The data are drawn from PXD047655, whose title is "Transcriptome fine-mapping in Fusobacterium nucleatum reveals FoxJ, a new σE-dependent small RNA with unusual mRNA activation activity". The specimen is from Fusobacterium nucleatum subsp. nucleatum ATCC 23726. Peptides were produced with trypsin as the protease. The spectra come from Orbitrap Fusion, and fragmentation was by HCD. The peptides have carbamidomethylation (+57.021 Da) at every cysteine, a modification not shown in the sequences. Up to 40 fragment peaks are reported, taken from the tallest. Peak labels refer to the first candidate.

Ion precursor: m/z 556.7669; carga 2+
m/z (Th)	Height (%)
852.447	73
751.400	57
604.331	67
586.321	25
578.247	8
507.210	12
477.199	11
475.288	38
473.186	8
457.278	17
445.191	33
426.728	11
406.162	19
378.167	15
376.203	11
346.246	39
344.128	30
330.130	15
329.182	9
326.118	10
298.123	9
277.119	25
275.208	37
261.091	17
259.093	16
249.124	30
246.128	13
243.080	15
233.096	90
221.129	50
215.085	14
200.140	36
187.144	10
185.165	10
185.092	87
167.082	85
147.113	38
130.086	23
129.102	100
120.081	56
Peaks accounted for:
| m/z | ion |
|---|---|
| 147.113 | y1 +K |
| 275.208 | y2 +K |
| 346.246 | y3 +A |
| 475.288 | y4 +E |
| 604.331 | y5 +E |
| 751.400 | y6 +F |
| 376.203 | y6++ |
| 852.447 | y7 +T |
| 426.728 | y7++ |
| 261.091 | b2 +EM |
| 129.102 | y1-H2O |
| 130.086 | y1-NH3 |
| 457.278 | y4-H2O |
| 586.321 | y5-H2O |
| 243.080 | b2-H2O |
| 344.128 | b3-H2O |
| 233.096 | a2 |
| 200.140 | int(AK) |
| 221.129 | int(TF-CO) |
| 249.124 | int(TF) |
| 259.093 | int(EE) |
| 277.119 | int(FE) |
| 329.182 | int(EAK) |
| 330.130 | int(EEA) |
| 378.167 | int(TFE) |
| 406.162 | int(FEE) |
| 477.199 | int(FEEA) |
| 507.210 | int(TFEE) |
| 120.081 | immonium F |
Sequence: EMTFEEAKK
Chance of being right: 99%
Error: -2.4 ppm; Intensity explained: 77%; Protein's organism: Fusobacterium nucleatum; Residues the ladder does not order: E1-M2